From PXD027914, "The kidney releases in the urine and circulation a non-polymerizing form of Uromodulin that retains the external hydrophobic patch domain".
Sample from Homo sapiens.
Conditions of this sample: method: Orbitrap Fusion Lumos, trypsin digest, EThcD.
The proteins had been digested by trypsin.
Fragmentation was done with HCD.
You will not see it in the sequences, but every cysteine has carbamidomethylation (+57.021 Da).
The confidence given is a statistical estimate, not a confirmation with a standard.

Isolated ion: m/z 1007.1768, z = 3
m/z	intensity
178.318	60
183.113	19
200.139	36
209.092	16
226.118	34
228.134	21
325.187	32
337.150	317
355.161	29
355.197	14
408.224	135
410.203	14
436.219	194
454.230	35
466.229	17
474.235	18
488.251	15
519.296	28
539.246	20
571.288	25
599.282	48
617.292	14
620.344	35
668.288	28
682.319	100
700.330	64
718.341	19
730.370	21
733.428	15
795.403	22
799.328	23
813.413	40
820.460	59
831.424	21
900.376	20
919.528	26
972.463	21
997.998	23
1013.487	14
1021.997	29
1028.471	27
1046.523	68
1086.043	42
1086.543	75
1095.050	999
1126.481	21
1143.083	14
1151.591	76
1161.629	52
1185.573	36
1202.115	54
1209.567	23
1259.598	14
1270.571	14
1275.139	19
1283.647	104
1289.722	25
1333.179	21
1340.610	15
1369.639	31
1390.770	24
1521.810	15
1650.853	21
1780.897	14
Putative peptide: EPQVYTLPPSQEEMTKNQVSLTCLVK [very high, 99%]
Mods: only the fixed ones
Theoretical neutral mass: 3018.5042 Da
Error: +1.4 ppm
Bond coverage: 17 of 25
Protein's organism: Homo sapiens
Residues the ladder does not order: E1-Q3, S10-E12, N17-Q18, C23-K26
Fragment annotation: y4 = 519.30 | y5 = 620.34 | y6 = 733.43 | y7 = 820.46 | y8 = 919.53 | y10 = 1161.63 | y11 = 1289.72 | y12 = 1390.77 | y13 = 1521.81 | y14 = 1650.85 | y17^2+ = 998.00 | y18^2+ = 1046.52 | y19^2+ = 1095.05 | y20^2+ = 1151.59 | y21^2+ = 1202.12 | y22^2+ = 1283.65 | y23^2+ = 1333.18 | b3 = 355.16 | b4 = 454.23 | b5 = 617.29 | b6 = 718.34 | b7 = 831.42 | y19-18^2+ = 1086.04 | y19-17^2+ = 1086.54 | y20-17^2+ = 1143.08 | y22-17^2+ = 1275.14 | b2-18 = 209.09 | b3-18 = 337.15 | b4-18 = 436.22 | b5-18 = 599.28 | b6-18 = 700.33 | b7-18 = 813.41 | int(QV-28) = 200.14 | int(PQ) = 226.12 | int(QV) = 228.13 | int(PQV) = 325.19 | int(PPSQ) = 410.20 | int(TCLV) = 474.24 | int(PQVY) = 488.25 | int(PPSQE) = 539.25 | int(PPSQEE) = 668.29